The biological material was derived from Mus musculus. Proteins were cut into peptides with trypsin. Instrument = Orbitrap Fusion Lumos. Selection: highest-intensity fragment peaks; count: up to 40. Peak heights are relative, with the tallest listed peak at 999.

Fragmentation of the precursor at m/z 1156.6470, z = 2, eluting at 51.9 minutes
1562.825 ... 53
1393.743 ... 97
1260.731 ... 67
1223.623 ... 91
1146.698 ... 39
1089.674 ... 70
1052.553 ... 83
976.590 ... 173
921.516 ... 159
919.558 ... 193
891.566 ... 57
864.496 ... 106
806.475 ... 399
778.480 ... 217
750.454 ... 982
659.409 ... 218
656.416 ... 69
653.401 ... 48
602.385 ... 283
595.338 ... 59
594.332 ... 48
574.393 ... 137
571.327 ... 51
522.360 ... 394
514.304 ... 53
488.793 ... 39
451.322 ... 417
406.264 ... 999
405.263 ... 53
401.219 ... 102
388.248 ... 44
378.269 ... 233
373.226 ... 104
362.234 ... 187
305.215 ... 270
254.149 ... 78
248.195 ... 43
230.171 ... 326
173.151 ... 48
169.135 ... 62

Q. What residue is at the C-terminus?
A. Lysine (K).

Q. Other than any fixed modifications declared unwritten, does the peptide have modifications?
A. Yes. Modification entry: a TMTpro tag on the N-terminus and a TMTpro tag on K17.

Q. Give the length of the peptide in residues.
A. Its length is 17 residues.

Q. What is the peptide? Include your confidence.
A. (+304.21)-TPVGFIGLGNMGNPMAK(+304.21), 99%

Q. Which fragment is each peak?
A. y1+ = 451.322 | y2+ = 522.360 | y3+ = 653.401 | y4+ = 750.454 | y5+ = 864.496 | y6+ = 921.516 | y7+ = 1052.553 | y9+ = 1223.623 | y11+ = 1393.743 | b1+ = 406.264 | b3+ = 602.385 | b4+ = 659.409 | b5+ = 806.475 | b6+ = 919.558 | b7+ = 976.590 | b8+ = 1089.674 | b9+ = 1146.698 | b10+ = 1260.731 | b13+ = 1562.825 | a1+ = 378.269 | a3+ = 574.393 | a5+ = 778.480 | a6+ = 891.566 | PVG internal = 254.149 | PVGF internal = 401.219 | PVGFI internal = 514.304 | PVGFIG internal = 571.327 | intact tag = 305.215

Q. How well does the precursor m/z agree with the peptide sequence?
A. The calculated m/z comes out at 1156.6412, for an error of +5.0 ppm.

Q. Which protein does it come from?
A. 3-hydroxyisobutyrate dehydrogenase, mitochondrial (Hibadh, Q99L13), residues 39 to 55.

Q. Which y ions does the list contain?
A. y1, y2, y3, y4, y5, y6, y7, y9 and y11.

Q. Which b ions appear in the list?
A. b1, b3, b4, b5, b6, b7, b8, b9, b10 and b13.